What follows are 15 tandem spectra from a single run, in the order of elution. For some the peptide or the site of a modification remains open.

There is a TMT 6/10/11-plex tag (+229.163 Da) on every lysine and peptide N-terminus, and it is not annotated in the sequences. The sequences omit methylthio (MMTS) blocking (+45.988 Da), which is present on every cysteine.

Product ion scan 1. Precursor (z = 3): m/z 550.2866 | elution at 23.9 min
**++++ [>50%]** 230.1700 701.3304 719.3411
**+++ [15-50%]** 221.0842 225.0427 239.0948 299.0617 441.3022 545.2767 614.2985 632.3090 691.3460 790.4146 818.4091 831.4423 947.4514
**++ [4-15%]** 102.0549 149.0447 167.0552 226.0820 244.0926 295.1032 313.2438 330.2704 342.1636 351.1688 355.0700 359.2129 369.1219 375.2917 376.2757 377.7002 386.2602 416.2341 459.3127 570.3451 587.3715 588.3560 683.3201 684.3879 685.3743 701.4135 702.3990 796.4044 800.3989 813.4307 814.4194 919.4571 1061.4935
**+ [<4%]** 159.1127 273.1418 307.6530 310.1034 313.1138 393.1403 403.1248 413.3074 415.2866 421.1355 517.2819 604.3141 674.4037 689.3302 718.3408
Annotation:
* 719.3411 = b(5)+
* 230.1700 = cleaved tag
* 701.3304 = b(5)-H2O+
* 818.4091 = b(6)+
* 947.4514 = b(7)+
* 441.3022 = y(2)-H2O+
* 632.3090 = b(4)+
* 545.2767 = b(3)+
* 691.3460 = a(5)+
* 790.4146 = a(6)+
* 614.2985 = b(4)-H2O+
* 831.4423 = y(5)+
* 702.3990 = y(4)+
* 102.0549 = imm. E
* 800.3989 = b(6)-H2O+
* 684.3879 = y(4)-H2O+
* 226.0820 = int(EN-H2O)
* 813.4307 = y(5)-H2O+
* 459.3127 = y(2)+
* 416.2341 = b(2)+
* 376.2757 = y(1)+
* 244.0926 = int(EN)
* 570.3451 = y(3)-H2O+
* 814.4194 = y(5)-NH3+
* 359.2129 = b(1)+
* 588.3560 = y(3)+
* 919.4571 = a(7)+
* 1061.4935 = b(8)+
* 685.3743 = y(4)-NH3+
* 604.3141 = a(4)+
* 517.2819 = a(3)+
Best hit: EGESSVENET(-h2o)K - 90%
Chemical formula: C63[13C]8H115N15[15N]2O27
Organism: Mus musculus
Order not fixed by the main ion series: none

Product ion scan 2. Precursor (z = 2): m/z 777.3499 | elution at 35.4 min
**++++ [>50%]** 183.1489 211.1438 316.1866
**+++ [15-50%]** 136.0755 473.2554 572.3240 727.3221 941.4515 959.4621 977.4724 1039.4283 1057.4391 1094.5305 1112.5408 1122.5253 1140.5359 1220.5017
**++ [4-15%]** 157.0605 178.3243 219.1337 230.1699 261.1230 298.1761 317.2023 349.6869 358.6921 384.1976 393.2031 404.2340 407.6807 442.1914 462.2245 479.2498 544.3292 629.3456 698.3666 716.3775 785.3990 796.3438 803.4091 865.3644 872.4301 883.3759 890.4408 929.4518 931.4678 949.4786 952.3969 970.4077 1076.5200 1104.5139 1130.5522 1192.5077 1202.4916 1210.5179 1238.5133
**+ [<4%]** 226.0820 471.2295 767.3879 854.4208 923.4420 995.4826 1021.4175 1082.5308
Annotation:
* 183.1489 = int(PI-CO)
* 316.1866 = y(3)+
* 211.1438 = int(PI)
* 136.0755 = imm. Y
* 572.3240 = b(4)-H3PO4+
* 1220.5017 = b(10)-H2O+
* 1057.4391 = b(9)-H2O+
* 473.2554 = b(3)-H3PO4+
* 977.4724 = b(9)-H3PO4+
* 1140.5359 = b(10)-H3PO4+
* 727.3221 = b(5)+
* 796.3438 = b(6)-H2O+
* 1210.5179 = a(10)+
* 629.3456 = b(5)-H3PO4+
* 219.1337 = y(2)+
* 230.1699 = cleaved tag
* 890.4408 = b(8)-H3PO4+
* 716.3775 = b(6)-H3PO4+
* 317.2023 = b(1)+
* 298.1761 = y(3)-H2O+
* 404.2340 = b(2)+
* 883.3759 = b(7)-H2O+
* 479.2498 = y(4)+
* 1238.5133 = b(10)+
* 803.4091 = b(7)-H3PO4+
* 970.4077 = b(8)-H2O+
* 261.1230 = int(YP)
Best hit: SSS(ph)VGSSSSYPIS - 95%
Chemical formula: C59[13C]4H102N14[15N]O28P
Organism: Mus musculus
Cleavage: one end was not made by the enzyme
Order not fixed by the main ion series: S3-G5, I12-S13

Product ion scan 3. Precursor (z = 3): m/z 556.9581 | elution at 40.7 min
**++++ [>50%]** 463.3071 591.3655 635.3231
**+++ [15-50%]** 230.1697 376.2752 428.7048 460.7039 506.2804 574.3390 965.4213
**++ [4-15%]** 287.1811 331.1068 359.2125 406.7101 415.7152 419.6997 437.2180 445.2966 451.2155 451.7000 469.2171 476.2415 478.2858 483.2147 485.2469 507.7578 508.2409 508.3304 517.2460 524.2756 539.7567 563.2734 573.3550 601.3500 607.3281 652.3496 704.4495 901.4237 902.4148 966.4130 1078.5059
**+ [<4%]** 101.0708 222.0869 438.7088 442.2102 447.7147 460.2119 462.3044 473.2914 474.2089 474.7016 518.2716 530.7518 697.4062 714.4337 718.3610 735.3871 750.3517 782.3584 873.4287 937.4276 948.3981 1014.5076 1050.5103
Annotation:
* 463.3071 = y(2)+
* 635.3231 = b(3)+
* 591.3655 = y(3)+
* 376.2752 = y(1)+
* 574.3390 = y(3)-NH3+
* 506.2804 = b(2)+
* 230.1697 = cleaved tag
* 965.4213 = b(6)+
* 901.4237 = b(6)-CH4SO+
* 359.2125 = b(1)+
* 607.3281 = a(3)+
* 573.3550 = y(3)-H2O+
* 704.4495 = y(4)+
* 287.1811 = y(3)-H2O++
* 1078.5059 = b(7)+
* 478.2858 = a(2)+
* 445.2966 = y(2)-H2O+
* 331.1068 = int(M(ox)S(-h2o)N)
* 718.3610 = b(4)-CH4SO+
* 1050.5103 = a(7)+
* 782.3584 = b(4)+
* 1014.5076 = b(7)-CH4SO+
* 937.4276 = a(6)+
* 101.0708 = imm. Q
* 948.3981 = b(6)-NH3+
Best hit: EFEM(ox)S(-h2o)NLQSK - 90%
Chemical formula: C67[13C]8H119N15[15N]2O23S
Order not fixed by the main ion series: S5-N6

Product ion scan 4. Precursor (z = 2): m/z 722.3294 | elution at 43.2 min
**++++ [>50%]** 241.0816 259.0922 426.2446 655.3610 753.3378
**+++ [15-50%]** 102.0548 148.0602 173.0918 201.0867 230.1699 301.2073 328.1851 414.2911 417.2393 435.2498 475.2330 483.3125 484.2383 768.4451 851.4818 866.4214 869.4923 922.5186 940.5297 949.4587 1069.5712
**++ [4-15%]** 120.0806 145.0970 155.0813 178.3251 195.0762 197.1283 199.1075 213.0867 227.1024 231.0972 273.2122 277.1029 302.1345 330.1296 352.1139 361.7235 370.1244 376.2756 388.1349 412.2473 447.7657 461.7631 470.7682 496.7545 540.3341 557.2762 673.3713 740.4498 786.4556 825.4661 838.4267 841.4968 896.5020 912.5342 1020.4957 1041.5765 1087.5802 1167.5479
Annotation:
* 655.3610 = b(5)-H3PO4+
* 259.0922 = y(2)-H2O+
* 753.3378 = b(5)+
* 949.4587 = b(7)-H2O+
* 768.4451 = b(6)-H3PO4+
* 201.0867 = int(AE)
* 940.5297 = b(8)-H3PO4+
* 869.4923 = b(7)-H3PO4+
* 1069.5712 = b(9)-H3PO4+
* 102.0548 = imm. E
* 866.4214 = b(6)+
* 148.0602 = y(1)+
* 173.0918 = int(TA)
* 483.3125 = b(3)-H3PO4+
* 301.2073 = b(1)+
* 414.2911 = b(2)+
* 230.1699 = cleaved tag
* 273.2122 = a(1)+
* 330.1296 = int(AEE)
* 1020.4957 = b(8)-H2O+
* 302.1345 = int(TAE)
* 277.1029 = y(2)+
* 540.3341 = b(4)-H3PO4+
* 838.4267 = a(6)+
* 145.0970 = int(TA-CO)
* 1167.5479 = b(9)+
* 388.1349 = y(3)-H2O+
* 155.0813 = int(TA-H2O)
Best hit: AIS(ph)GDLTAEEE - 99%
Chemical formula: C54[13C]4H96N12[15N]O27P
Cleavage: one end was not made by the enzyme
Order not fixed by the main ion series: S3-D5, T7-E9

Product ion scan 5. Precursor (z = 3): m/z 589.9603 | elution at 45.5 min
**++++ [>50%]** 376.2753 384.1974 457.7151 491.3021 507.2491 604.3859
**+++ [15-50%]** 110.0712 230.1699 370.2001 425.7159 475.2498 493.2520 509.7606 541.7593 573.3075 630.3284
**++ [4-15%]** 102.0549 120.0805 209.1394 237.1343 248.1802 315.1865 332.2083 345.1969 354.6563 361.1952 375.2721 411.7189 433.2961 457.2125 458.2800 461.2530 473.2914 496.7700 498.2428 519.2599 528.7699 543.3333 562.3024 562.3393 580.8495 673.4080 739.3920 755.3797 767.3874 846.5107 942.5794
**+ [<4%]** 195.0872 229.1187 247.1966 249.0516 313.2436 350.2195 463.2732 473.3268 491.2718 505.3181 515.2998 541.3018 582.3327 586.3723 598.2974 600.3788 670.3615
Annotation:
* 457.7151 = b(6)++
* 491.3021 = y(2)+
* 376.2753 = y(1)+
* 384.1974 = b(5)++
* 507.2491 = b(7)++
* 604.3859 = y(3)+
* 230.1699 = cleaved tag
* 630.3284 = b(4)+
* 110.0712 = imm. H
* 573.3075 = b(3)+
* 767.3874 = b(5)+
* 498.2428 = b(7)-H2O++
* 473.2914 = y(2)-H2O+
* 739.3920 = a(5)+
* 458.2800 = b(2)+
* 345.1969 = b(1)+
* 586.3723 = y(3)-H2O+
* 195.0872 = int(GH)
* 229.1187 = int(ID)
Best hit: DIDGHM(ox)VCLDK at M+2 - 99%
Chemical formula: C68[13C]8H126N16[15N]2O23S3
Organism: Mus musculus
Order not fixed by the main ion series: none

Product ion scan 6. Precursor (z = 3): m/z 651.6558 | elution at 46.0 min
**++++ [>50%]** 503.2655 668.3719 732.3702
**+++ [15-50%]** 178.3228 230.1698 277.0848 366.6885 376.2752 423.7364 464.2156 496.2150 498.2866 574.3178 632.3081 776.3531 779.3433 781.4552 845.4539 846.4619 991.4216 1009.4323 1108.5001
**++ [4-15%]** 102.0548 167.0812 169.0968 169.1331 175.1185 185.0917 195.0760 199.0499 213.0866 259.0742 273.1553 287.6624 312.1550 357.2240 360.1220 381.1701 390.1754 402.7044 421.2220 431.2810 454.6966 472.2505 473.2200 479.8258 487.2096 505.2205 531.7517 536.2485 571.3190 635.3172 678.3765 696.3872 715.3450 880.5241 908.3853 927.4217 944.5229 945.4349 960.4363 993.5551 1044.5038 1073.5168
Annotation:
* 668.3719 = y(6)-CH4SO+
* 732.3702 = y(6)+
* 991.4216 = b(7)-H2O+
* 781.4552 = y(7)-CH4SO+
* 779.3433 = b(5)+
* 230.1698 = cleaved tag
* 1009.4323 = b(7)+
* 366.6885 = y(6)++
* 1108.5001 = b(8)+
* 845.4539 = y(7)+
* 357.2240 = y(3)-CH4SO+
* 908.3853 = b(6)+
* 536.2485 = y(4)+
* 880.5241 = y(8)-CH4SO+
* 421.2220 = y(3)+
* 175.1185 = y(1)+
* 715.3450 = y(6)-NH3+
* 312.1550 = int(PVD)
* 472.2505 = y(4)-CH4SO+
* 635.3172 = y(5)+
* 102.0548 = imm. E
* 571.3190 = y(5)-CH4SO+
* 944.5229 = y(8)+
Best hit: GAEEM(diox)ETVIPVDVM(ox)R - 85%
Chemical formula: C78[13C]4H138N19[15N]O30S2
Organism: Mus musculus
Order not fixed by the main ion series: G1-M5, V13-M14

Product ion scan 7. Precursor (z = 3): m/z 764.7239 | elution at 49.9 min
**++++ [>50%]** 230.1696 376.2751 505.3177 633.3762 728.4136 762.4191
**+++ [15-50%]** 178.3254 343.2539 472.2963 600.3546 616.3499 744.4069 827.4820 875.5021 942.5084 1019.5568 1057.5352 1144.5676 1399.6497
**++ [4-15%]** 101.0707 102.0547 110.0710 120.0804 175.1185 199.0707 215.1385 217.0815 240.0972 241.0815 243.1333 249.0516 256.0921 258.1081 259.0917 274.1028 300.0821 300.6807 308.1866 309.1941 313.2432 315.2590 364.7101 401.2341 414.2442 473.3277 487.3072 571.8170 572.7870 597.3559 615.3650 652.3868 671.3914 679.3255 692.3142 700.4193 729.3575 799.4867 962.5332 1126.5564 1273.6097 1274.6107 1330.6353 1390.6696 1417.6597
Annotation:
* 376.2751 = y(1)+
* 728.4136 = b(4)+
* 762.4191 = y(4)+
* 505.3177 = y(2)+
* 633.3762 = y(3)+
* 230.1696 = cleaved tag
* 1057.5352 = b(7)+
* 827.4820 = b(5)+
* 600.3546 = b(3)+
* 942.5084 = b(6)+
* 472.2963 = b(2)+
* 1019.5568 = y(7)+
* 1399.6497 = b(11)-H2O+
* 616.3499 = y(3)-NH3+
* 1144.5676 = b(8)+
* 744.4069 = y(4)-H2O+
* 875.5021 = y(5)+
* 343.2539 = b(1)+
* 102.0547 = imm. E
* 240.0972 = int(EQ-H2O)
* 1274.6107 = b(9)+ isotope
* 1273.6097 = b(9)+
* 1126.5564 = b(8)-H2O+
* 1417.6597 = b(11)+
* 308.1866 = y(3)-H2O++
* 962.5332 = y(6)+
* 217.0815 = int(SE)
* 487.3072 = y(2)-H2O+
* 199.0707 = int(SE-H2O)
* 243.1333 = int(LE)
* 700.4193 = a(4)+
* 799.4867 = a(5)+
* 258.1081 = int(EQ)
* 274.1028 = int(SEG)
* 101.0707 = imm. Q
* 315.2590 = a(1)+
* 215.1385 = int(LE-CO)
* 615.3650 = y(3)-H2O+
* 1330.6353 = b(10)+
* 256.0921 = int(SEG-H2O)
Best hit: LEQQVDDSEGSLEQEK - 75%

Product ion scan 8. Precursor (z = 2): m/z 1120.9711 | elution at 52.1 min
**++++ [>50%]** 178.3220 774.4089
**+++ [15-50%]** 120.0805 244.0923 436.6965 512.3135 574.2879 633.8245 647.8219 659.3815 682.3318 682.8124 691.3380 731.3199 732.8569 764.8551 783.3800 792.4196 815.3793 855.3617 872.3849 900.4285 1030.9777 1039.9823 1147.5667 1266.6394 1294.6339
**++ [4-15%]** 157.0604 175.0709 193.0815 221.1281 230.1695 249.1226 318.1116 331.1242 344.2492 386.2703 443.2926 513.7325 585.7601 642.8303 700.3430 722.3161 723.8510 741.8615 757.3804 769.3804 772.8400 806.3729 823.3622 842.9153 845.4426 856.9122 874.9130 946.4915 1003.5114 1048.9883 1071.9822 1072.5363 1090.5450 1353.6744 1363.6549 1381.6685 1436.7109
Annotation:
* 774.4089 = b(5)-H3PO4+
* 512.3135 = b(3)-H3PO4+
* 691.3380 = b(12)-H3PO4++
* 731.3199 = b(12)-H2O++
* 120.0805 = imm. F
* 872.3849 = b(5)+
* 1294.6339 = b(11)-H3PO4+
* 764.8551 = b(13)-H3PO4++
* 647.8219 = b(11)-H3PO4++
* 659.3815 = b(4)-H3PO4+
* 855.3617 = b(5)-NH3+
* 574.2879 = b(10)-H3PO4++
* 815.3793 = b(14)-H3PO4++
* 1147.5667 = b(10)-H3PO4+
* 221.1281 = int(TF-CO)
* 175.0709 = y(2)-H2O+
* 193.0815 = y(2)+
* 1381.6685 = b(12)-H3PO4+
* 230.1695 = cleaved tag
* 249.1226 = int(TF)
* 386.2703 = b(1)+
* 946.4915 = b(7)-H3PO4+
* 1071.9822 = parent-H3PO4++
* 585.7601 = b(9)-H2O++
* 1090.5450 = b(9)-H3PO4+
* 1003.5114 = b(8)-H3PO4+
* 845.4426 = b(6)-H3PO4+
* 443.2926 = b(2)+
Best hit: RGS(ph)FDATGSGFSM(ox)TFSSSS - 98%
Chemical formula: C88[13C]4H139N23[15N]O37PS
Organism: Mus musculus
Cleavage: one end was not made by the enzyme
Order not fixed by the main ion series: S3-D5, A6-S17

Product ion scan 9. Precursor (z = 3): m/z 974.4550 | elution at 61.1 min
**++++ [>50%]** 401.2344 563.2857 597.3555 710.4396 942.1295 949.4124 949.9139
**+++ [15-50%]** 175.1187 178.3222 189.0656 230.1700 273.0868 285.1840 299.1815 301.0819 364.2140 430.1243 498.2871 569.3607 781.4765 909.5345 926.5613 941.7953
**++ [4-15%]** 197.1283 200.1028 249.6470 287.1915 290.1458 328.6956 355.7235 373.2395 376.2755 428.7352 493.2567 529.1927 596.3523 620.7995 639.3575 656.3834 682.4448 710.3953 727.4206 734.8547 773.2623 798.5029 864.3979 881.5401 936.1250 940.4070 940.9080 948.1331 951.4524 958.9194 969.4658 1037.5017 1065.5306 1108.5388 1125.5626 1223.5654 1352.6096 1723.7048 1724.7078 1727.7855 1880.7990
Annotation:
* 597.3555 = b(4)+
* 401.2344 = b(2)+
* 710.4396 = b(5)+
* 563.2857 = y(10)-H3PO4++
* 781.4765 = b(6)+
* 909.5345 = b(7)+
* 175.1187 = y(1)+
* 569.3607 = a(4)+
* 498.2871 = b(3)+
* 230.1700 = cleaved tag
* 364.2140 = y(6)++
* 1125.5626 = y(10)-H3PO4+
* 682.4448 = a(5)+
* 639.3575 = y(5)-NH3+
* 373.2395 = a(2)+
* 287.1915 = b(1)+
* 620.7995 = y(11)-H3PO4++
* 328.6956 = y(5)++
* 428.7352 = y(7)++
* 710.3953 = y(6)-NH3+
* 881.5401 = a(7)+
* 493.2567 = y(8)++
* 290.1458 = y(2)+
* 200.1028 = int(AQ)
* 734.8547 = y(13)-H3PO4++
* 656.3834 = y(5)+
* 197.1283 = int(PV)
* 727.4206 = y(6)+
Best hit: GNPVIAQWEEVEDAS(ph)EEAPLRDR at M+2 - 99%
Chemical formula: C119[13C]4H193N33[15N]O46P
Organism: Mus musculus
Order not fixed by the main ion series: W8-S15, P19-R21

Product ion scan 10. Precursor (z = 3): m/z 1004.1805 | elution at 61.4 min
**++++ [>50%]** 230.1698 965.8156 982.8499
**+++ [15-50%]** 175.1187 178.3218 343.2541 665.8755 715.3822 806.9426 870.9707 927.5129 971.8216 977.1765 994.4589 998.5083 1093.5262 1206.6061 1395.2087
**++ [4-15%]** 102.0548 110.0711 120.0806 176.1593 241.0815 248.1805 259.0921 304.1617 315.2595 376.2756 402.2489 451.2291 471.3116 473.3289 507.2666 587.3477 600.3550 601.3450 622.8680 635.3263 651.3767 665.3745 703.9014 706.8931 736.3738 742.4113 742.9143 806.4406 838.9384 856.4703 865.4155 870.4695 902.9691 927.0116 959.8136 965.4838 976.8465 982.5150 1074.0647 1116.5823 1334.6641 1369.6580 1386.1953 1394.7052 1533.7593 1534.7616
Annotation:
* 230.1698 = cleaved tag
* 982.8499 = parent-CH4SO+++ isotope
* 1093.5262 = y(9)+
* 175.1187 = y(1)+
* 715.3822 = b(4)+
* 665.8755 = b(7)++ isotope
* 994.4589 = y(8)+
* 343.2541 = b(1)+
* 1206.6061 = y(10)+
* 736.3738 = y(6)+
* 982.5150 = parent-CH4SO+++
* 600.3550 = b(3)+
* 601.3450 = b(6)++
* 315.2595 = a(1)+
* 665.3745 = b(7)++
* 120.0806 = imm. F
* 1334.6641 = y(11)+
* 471.3116 = b(2)+
* 1534.7616 = y(13)+ isotope
* 507.2666 = y(4)+
* 865.4155 = y(7)+
* 1533.7593 = y(13)+
* 635.3263 = y(5)+
* 102.0548 = imm. E
Best hit: LQEDKEQM(ox)AQQLVEETQGFQR at M+1 - 45%; or LQEDKEQM(ox)AQ(deam)QLVEETQGFQR - 25%; or LQEDKEQ(deam)M(ox)AQQLVEETQGFQR - 15%
Organism: Mus musculus

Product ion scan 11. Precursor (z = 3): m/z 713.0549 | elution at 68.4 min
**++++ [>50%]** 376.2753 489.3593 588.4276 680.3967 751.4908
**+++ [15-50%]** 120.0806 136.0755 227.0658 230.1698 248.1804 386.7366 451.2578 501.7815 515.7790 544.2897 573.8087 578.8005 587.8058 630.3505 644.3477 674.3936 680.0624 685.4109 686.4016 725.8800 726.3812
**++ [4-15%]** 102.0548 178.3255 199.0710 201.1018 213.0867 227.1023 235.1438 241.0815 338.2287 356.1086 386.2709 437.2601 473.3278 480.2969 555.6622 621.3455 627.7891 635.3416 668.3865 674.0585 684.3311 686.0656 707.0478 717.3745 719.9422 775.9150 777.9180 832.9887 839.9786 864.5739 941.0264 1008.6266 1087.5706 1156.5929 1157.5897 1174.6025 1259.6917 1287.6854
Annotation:
* 680.3967 = parent-H3PO4+++ isotope
* 489.3593 = y(2)+
* 588.4276 = y(3)+
* 376.2753 = y(1)+
* 751.4908 = y(4)+
* 230.1698 = cleaved tag
* 587.8058 = b(9)-H3PO4++
* 644.3477 = b(10)-H3PO4++
* 680.0624 = parent-H3PO4+++
* 726.3812 = b(11)-H3PO4++ isotope
* 136.0755 = imm. Y
* 725.8800 = b(11)-H3PO4++
* 386.7366 = b(5)-H3PO4++
* 544.2897 = b(8)-H3PO4++
* 120.0806 = imm. F
* 451.2578 = b(6)-H3PO4++
* 515.7790 = b(7)-H3PO4++
* 627.7891 = b(9)-H2O++
* 1174.6025 = b(9)-H3PO4+
* 1287.6854 = b(10)-H3PO4+
* 864.5739 = y(5)+
* 1008.6266 = y(7)+
* 102.0548 = imm. E
* 684.3311 = b(10)-H2O++
* 707.0478 = parent-NH3+++
* 1087.5706 = b(8)-H3PO4+
* 386.2709 = b(1)+
Best hit: RLGFS(ph)EEGSLYVLK at M+1 - 99%
Chemical formula: C89[13C]8H157N20[15N]2O29P
Organism: Mus musculus
Order not fixed by the main ion series: L2-E7, G8-S9

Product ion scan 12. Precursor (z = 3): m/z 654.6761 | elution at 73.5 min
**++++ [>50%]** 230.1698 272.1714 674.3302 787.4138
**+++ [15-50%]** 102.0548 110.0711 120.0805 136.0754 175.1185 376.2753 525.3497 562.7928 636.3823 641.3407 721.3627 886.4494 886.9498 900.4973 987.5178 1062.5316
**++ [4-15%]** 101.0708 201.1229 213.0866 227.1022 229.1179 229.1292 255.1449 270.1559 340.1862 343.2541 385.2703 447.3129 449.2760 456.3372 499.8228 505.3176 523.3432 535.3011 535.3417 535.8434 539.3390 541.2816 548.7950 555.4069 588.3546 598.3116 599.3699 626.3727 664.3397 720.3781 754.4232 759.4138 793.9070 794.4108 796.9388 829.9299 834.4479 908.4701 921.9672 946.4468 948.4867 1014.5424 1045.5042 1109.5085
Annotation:
* 230.1698 = cleaved tag
* 674.3302 = b(4)+
* 787.4138 = b(5)+
* 721.3627 = y(6)+
* 120.0805 = imm. F
* 175.1185 = y(1)+
* 102.0548 = imm. E
* 1062.5316 = y(9)+
* 900.4973 = b(6)+
* 759.4138 = a(5)+
* 1045.5042 = y(9)-NH3+
* 834.4479 = y(7)+
* 948.4867 = y(8)+
* 1014.5424 = b(7)+
* 664.3397 = y(5)+
Best hit: NNSELLNNLGNFIN(deam)R - 75%; or NNSELLNNLGN(deam)FINR - 20%
Same sequence; the site is what is uncertain.
Organism: Mus musculus

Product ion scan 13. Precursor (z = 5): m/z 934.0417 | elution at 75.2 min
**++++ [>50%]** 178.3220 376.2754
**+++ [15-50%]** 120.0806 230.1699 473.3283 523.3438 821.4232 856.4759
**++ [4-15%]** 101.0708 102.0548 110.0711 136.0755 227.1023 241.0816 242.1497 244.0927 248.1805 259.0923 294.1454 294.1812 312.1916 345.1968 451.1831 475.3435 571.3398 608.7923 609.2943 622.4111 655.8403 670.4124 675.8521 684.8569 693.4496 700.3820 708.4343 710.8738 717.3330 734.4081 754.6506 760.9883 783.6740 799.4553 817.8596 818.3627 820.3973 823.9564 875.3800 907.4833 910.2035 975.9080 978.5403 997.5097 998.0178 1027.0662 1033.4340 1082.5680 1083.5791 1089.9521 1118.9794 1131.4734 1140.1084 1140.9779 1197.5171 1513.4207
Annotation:
* 376.2754 = y(1)+
* 230.1699 = cleaved tag
* 856.4759 = y(5)+
* 120.0806 = imm. F
* 523.3438 = y(2)+
* 1140.9779 = b(19)++
* 670.4124 = y(3)+
* 818.3627 = b(13)++ isotope
* 684.8569 = y(10)-H2O++
* 975.9080 = b(16)++
* 345.1968 = b(1)+
* 244.0927 = int(GEG)
* 136.0755 = imm. Y
* 817.8596 = b(13)++
* 609.2943 = b(9)++ isotope
* 102.0548 = imm. E
* 799.4553 = y(4)+
* 608.7923 = b(9)++
* 101.0708 = imm. Q
* 1197.5171 = b(20)++
Best hit: DYGPRPDADSESDNSDN(deam)NTIFVQGLGEGVSTDQVGEFFK - 40%; or DYGPRPDADSESDN(deam)SDNNTIFVQGLGEGVSTDQVGEFFK - 20%; or DYGPRPDADSESDNSDNN(deam)TIFVQGLGEGVSTDQVGEFFK - 10%; or DYGPRPDADSESDNSDNNTIFVQGLGEGVSTDQVGEFFK at M+1 - 10%

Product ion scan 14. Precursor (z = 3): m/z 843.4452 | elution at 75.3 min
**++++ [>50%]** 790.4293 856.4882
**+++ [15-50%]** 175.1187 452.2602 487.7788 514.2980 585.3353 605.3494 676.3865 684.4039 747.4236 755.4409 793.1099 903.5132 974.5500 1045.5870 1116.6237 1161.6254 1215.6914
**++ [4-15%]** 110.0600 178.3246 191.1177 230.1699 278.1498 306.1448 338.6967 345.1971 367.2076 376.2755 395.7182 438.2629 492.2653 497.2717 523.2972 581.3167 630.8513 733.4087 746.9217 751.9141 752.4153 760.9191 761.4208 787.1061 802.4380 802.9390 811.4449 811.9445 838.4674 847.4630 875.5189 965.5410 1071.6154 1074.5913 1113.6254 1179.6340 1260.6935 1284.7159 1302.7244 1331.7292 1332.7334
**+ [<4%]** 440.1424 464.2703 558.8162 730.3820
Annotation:
* 903.5132 = b(7)+
* 1116.6237 = b(10)+
* 974.5500 = b(8)+
* 1045.5870 = b(9)+
* 175.1187 = y(1)+
* 733.4087 = b(5)+
* 230.1699 = cleaved tag
* 875.5189 = a(7)+
Best hit: MTATVVAAAATATMVSSSSGLAAAR at M+3 - 90%
Chemical formula: C102[13C]4H186N29[15N]O36S2
Organism: Mus musculus
Order not fixed by the main ion series: M1-V5, V6-A7, T11-A24

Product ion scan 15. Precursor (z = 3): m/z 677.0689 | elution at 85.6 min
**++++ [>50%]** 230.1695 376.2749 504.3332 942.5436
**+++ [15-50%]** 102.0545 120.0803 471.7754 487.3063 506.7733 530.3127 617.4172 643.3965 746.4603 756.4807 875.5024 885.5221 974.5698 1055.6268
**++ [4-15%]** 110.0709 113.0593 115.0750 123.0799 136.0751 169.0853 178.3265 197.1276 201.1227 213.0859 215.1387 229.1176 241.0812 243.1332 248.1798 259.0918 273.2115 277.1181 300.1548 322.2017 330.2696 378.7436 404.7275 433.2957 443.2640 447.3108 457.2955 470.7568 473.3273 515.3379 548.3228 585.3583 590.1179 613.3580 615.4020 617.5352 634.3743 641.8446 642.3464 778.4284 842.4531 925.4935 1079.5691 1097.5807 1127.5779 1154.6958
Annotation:
* 376.2749 = y(1)+
* 230.1695 = cleaved tag
* 942.5436 = b(7)+
* 504.3332 = y(2)+
* 643.3965 = b(4)+
* 875.5024 = y(5)+
* 1055.6268 = b(8)+
* 617.4172 = y(3)+
* 530.3127 = b(3)+
* 746.4603 = y(4)+
* 756.4807 = b(5)+
* 885.5221 = b(6)+
* 487.3063 = y(2)-NH3+
* 102.0545 = imm. E
* 974.5698 = y(6)+
* 201.1227 = int(VQ(deam)-CO)
* 229.1176 = int(VQ(deam))
* 273.2115 = a(1)+
* 241.0812 = int(Q(deam)E-H2O)
* 259.0918 = int(Q(deam)E)
* 215.1387 = int(LE-CO)
* 300.1548 = int(LEG)
* 1154.6958 = b(9)+
* 243.1332 = int(LE)
* 615.4020 = a(4)+
Best hit: ATQLLEGLVQ(deam)ELQK - 99%
Chemical formula: C85[13C]8H159N19[15N]2O28
Order not fixed by the main ion series: A1-Q3

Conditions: The material is from Mus musculus. The peptides come from proteins digested with trypsin. The experiment used Orbitrap Fusion Lumos as its mass spectrometer.